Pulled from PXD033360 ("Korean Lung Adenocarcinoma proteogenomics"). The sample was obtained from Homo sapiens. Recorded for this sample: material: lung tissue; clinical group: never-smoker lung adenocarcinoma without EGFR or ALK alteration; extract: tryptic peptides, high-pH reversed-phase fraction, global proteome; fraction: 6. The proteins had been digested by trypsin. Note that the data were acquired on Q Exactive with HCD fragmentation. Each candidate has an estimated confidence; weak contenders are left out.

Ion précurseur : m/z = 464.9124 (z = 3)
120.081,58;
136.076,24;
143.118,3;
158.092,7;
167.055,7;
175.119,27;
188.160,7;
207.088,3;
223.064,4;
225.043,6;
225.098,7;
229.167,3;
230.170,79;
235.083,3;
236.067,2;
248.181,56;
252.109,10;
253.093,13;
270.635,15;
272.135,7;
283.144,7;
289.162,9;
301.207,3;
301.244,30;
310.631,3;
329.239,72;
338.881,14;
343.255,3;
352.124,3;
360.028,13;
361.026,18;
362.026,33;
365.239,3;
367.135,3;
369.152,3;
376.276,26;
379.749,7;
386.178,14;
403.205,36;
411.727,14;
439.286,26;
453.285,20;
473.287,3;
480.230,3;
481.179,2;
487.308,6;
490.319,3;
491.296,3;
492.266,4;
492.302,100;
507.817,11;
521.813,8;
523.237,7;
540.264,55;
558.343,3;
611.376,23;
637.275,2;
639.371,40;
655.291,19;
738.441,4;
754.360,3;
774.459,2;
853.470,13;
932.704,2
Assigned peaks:
- imm(F), 120.08
- imm(Y), 136.08
- y1-NH3+, 158.09
- y1+, 175.12
- internal-DH-CO, 225.10
- intact tag, 230.17
- internal-HN, 252.11
- internal-DH, 253.09
- y4++, 270.64
- y2-NH3+, 272.14
- y2+, 289.16
- a1+, 301.24
- b1+, 329.24
- internal-DHN, 367.14
- y3-NH3+, 386.18
- y3+, 403.21
- internal-DHNN, 481.18
- b2+, 492.30
- y4-NH3+, 523.24
- y4+, 540.26
- a3+, 611.38
- y5-H2O+, 637.28
- b3+, 639.37
- y5+, 655.29
- b4+, 738.44
- y6+, 754.36
- b5+, 853.47
Interpretation: [+229.1629]-VYFVDHNNR
Posterior probability: 0.99
Alternative assignments: -
Matched intensity: 67%
Bond coverage: 8 of 8
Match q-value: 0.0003
Organism: Homo sapiens
Measured neutral mass: 1391.715 Da
Order taken from the database: none